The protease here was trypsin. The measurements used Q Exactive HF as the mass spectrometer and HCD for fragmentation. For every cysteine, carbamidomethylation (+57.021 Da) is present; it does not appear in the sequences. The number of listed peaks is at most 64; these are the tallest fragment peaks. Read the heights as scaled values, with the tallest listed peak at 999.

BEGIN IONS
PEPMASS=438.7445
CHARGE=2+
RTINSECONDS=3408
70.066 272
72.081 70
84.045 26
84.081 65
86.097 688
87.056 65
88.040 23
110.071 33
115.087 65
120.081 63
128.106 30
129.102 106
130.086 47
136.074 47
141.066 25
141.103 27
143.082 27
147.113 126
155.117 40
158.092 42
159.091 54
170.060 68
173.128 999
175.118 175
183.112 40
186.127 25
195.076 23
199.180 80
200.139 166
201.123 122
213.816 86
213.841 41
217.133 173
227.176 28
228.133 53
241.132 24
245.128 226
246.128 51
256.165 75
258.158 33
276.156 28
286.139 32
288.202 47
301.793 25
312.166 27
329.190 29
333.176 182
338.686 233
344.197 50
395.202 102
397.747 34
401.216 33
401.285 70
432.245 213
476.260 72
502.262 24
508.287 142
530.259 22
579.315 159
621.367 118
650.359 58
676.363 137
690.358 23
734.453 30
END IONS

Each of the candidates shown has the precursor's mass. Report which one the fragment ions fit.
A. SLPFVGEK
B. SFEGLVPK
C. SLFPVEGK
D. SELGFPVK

Candidate A, SLPFVGEK.

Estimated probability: 99%
Interpreted peaks:
a2: 173.128
imm(L/I): 86.097
imm(P): 70.066
y6²⁺: 338.686
internal PF: 245.128
y4: 432.245
y3: 333.176
internal PF-CO: 217.133
y5: 579.315
y6: 676.363
y1: 147.113
b2: 201.123
y1-H2O: 129.102
imm(V): 72.081
imm(K-NH3): 84.081
imm(F): 120.081
internal PFV: 344.197
y1-NH3: 130.086
b2-H2O: 183.112
internal PFVG: 401.216
internal VGE: 286.139
y2: 276.156
imm(E-H2O): 84.045
internal PFVGE: 530.259